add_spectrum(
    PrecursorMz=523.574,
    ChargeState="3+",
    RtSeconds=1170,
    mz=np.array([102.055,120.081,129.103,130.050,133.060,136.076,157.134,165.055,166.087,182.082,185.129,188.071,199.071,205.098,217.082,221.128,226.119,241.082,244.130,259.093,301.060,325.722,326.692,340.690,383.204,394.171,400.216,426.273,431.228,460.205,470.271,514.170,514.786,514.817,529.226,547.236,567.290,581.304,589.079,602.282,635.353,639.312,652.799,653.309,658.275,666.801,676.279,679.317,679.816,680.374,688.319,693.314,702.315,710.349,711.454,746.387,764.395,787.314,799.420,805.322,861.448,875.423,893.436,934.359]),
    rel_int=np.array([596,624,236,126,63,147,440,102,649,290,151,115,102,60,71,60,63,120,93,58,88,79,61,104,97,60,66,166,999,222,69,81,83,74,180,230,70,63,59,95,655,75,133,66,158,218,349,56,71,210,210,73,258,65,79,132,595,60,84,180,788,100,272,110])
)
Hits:
1. KDTDSEEEIREAF: 0.99
PTMs: none | Molecular formula: C65H101N17O28 | Calculated mass: 1567.7002 Da | Cleavages seen: 9 of 12 | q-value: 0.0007 | Taxon: Homo sapiens | Measured neutral mass: 1567.700 Da | Termini: one end was not made by the enzyme | Stretches of unproven order: K1-D2, T3-D4, I9-R10
Ion assignments: 166.087 y1, 635.353 y5, 764.395 y6, 893.436 y7, 244.130 b2, 460.205 b4, 547.236 b5, 676.279 b6, 805.322 b7, 934.359 b8, 602.282 b10²⁺, 666.801 b11²⁺, 702.315 b12²⁺, 746.387 y6-H2O, 875.423 y7-H2O, 226.119 b2-H2O, 529.226 b5-H2O, 658.275 b6-H2O, 787.314 b7-H2O, 693.314 b12-H2O²⁺, 199.071 internal DT-H2O, 217.082 internal DT, 241.082 internal EE-H2O, 259.093 internal EE, 470.271 internal IREA, 102.055 imm. E, 120.081 imm. F

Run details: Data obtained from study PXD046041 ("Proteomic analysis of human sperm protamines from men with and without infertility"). Sampled organism(s): Homo sapiens. Sample details: material: sperm; extract: acid-extracted protamines, gel bands of protamine 1 and 2. The sample was digested using chymotrypsin. Recorded on Orbitrap Fusion Lumos.